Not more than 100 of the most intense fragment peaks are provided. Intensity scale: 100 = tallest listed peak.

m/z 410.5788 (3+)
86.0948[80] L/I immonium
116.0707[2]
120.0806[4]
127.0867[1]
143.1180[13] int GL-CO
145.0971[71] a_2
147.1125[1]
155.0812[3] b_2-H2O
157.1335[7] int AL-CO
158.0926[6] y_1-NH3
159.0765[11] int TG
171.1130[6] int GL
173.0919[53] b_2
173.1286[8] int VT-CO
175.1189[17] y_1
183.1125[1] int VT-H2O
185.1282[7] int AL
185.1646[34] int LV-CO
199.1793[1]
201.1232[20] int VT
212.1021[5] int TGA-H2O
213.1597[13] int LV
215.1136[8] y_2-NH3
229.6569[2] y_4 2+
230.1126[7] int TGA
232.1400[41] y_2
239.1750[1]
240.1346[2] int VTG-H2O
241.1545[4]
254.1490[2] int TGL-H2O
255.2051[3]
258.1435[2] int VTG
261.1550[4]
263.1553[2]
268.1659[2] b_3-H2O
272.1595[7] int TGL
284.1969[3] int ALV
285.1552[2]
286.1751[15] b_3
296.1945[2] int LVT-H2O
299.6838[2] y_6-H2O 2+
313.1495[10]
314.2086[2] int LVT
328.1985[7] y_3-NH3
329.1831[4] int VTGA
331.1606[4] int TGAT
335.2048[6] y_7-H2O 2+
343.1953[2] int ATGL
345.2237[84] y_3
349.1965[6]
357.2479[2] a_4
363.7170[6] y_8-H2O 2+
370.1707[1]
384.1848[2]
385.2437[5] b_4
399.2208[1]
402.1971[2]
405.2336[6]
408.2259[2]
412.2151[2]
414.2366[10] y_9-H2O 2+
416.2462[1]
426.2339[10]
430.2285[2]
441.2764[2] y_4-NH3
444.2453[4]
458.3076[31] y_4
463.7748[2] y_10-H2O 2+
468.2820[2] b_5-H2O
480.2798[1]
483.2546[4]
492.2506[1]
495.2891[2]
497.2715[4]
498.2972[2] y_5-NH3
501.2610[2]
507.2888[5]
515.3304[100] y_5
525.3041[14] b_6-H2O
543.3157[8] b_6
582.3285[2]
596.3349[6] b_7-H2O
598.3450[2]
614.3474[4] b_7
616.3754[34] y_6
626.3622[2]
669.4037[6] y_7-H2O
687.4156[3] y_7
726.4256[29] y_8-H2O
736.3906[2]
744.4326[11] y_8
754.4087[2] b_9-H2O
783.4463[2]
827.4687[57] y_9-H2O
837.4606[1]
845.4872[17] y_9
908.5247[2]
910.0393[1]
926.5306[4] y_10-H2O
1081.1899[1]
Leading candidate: TALVTGATGLLGR - 0.99
Modified residues: none
Elemental formula: C53H96N16O17
Mass error: +0.5 ppm
Explained intensity: 89%
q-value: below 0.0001
From protein: RmlD-like substrate binding domain-containing protein (SMACR_03246, A0A8S8ZUG2)
Order not fixed by the main ion series: T1-A2

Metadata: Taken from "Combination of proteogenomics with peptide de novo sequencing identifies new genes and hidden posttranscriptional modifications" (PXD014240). Source species: Sordaria macrospora. Protease: trypsin.